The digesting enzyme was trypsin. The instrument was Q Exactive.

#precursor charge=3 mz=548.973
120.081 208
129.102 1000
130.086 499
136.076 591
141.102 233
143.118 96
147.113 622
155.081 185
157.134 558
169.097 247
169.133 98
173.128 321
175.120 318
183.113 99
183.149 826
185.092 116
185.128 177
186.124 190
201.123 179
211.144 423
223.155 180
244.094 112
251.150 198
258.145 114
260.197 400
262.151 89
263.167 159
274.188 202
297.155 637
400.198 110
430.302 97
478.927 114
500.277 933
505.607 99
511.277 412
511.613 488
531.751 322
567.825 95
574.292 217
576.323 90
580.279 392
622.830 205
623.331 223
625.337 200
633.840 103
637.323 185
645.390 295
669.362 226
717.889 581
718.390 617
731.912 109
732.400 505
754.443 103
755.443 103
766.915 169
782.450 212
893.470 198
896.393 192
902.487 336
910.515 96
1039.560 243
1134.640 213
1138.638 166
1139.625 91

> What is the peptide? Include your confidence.
1) LPPAQVEQHSQGILK: 0.99

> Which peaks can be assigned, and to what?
{"y1-H2O": 129.102, "y1-NH3": 130.086, "y1": 147.113, "a2": 183.149, "b2": 211.144, "y2": 260.197, "int. PAQ": 297.155, "y4": 430.302, "y13^3+": 478.927, "y9-H2O^2+": 511.277, "y11-NH3^2+": 625.337, "y11^2+": 633.840, "y6": 645.390, "y12^2+": 669.362, "y13^2+": 717.889, "y13^2+ 13C": 718.390, "y7": 782.450, "y8": 910.515, "y9": 1039.560}